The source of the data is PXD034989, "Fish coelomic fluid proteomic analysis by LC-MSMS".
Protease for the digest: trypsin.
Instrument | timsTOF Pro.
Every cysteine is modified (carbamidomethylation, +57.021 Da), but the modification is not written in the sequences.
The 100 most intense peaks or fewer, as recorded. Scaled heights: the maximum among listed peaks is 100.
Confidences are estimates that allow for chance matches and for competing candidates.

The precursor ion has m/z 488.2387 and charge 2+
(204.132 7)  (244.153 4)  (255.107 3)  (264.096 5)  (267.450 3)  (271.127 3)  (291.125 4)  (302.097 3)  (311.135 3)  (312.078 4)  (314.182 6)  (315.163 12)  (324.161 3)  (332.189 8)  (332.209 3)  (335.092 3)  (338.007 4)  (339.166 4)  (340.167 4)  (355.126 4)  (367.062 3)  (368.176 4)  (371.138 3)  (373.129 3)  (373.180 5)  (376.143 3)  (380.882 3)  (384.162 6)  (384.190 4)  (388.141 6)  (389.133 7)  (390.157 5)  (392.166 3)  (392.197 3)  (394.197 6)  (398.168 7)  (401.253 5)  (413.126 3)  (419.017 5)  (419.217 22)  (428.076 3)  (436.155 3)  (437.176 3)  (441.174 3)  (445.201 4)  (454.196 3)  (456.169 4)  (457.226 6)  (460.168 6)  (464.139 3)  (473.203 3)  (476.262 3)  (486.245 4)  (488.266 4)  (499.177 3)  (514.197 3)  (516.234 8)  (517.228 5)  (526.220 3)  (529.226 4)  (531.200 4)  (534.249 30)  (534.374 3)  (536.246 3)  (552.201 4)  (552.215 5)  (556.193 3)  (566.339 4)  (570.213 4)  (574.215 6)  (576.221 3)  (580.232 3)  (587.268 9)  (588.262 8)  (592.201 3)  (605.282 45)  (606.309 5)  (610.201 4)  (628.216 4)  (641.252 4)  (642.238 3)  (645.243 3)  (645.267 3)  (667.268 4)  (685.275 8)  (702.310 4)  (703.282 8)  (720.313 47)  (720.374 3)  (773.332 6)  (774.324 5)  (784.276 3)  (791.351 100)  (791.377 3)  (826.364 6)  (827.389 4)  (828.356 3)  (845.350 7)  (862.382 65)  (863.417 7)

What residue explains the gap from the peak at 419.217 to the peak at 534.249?
The gap comes to 115.032. The residue that fits is aspartate (D), residue mass 115.027.

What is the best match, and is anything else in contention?
LAADADSQGK
Confidence: 0.99
Close rivals: nothing close

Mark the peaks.
204.132 y2, 302.097 internal-DAD, 314.182 y3-18, 315.163 y3-17, 332.189 y3, 373.129 internal-ADAD, 388.141 internal-DSQG, 419.217 y4, 516.234 y5-18, 517.228 y5-17, 534.249 y5, 587.268 y6-18, 588.262 y6-17, 605.282 y6, 702.310 y7-18, 703.282 y7-17, 720.313 y7, 773.332 y8-18, 774.324 y8-17, 791.351 y8, 845.350 y9-17, 862.382 y9

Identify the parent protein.
Thyroxine-binding globulin (A0A8D0B186, Sander lucioperca), residues 41 to 50; it is shared, with other genes numbering 4.